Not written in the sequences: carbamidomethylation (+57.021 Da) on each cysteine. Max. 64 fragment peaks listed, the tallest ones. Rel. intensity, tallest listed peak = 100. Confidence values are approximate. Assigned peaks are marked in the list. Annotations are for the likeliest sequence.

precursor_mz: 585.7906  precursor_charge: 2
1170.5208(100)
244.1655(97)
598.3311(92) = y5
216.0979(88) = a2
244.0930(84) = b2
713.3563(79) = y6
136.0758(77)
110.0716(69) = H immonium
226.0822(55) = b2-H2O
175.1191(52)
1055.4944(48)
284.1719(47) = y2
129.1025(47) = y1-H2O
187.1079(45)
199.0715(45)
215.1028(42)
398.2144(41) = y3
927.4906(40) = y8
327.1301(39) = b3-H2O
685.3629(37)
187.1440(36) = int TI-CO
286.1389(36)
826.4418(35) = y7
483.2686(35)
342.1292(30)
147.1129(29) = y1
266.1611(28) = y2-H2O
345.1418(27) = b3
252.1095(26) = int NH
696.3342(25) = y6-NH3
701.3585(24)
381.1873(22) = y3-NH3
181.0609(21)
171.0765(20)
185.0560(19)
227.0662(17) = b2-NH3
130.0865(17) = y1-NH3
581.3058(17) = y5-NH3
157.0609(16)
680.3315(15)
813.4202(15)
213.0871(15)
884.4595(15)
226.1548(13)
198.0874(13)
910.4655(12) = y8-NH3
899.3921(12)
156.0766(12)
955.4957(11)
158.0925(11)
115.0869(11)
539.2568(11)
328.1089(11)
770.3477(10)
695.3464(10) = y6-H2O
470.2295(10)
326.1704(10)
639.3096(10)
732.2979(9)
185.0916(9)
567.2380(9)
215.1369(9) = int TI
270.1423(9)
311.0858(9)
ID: NETIDSINHK
Match confidence: confident, 99%
Modified residues: none
Theoretical neutral mass: 1169.5677 Da
Precursor mass error: -0.9 ppm
Matched intensity: 50%
Backbone bonds with an ion: 7 of 9
Order not fixed by the main ion series: N1-E2, S6-I7

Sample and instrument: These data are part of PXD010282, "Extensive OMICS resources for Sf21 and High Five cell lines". Species in the dataset: Spodoptera frugiperda and Trichoplusia ni. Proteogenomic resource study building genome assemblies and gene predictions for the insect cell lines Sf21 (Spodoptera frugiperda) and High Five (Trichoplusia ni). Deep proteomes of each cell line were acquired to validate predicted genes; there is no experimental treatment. Experimental condition: strain: Sf21; material: cells; extract: tryptic peptides, high pH reversed-phase prefractionated; method: MaxQuant Andromeda peak list, HCD FTMS. The protease used was trypsin. Where isotope peaks gave a fragment's charge, it was converted to its singly charged m/z.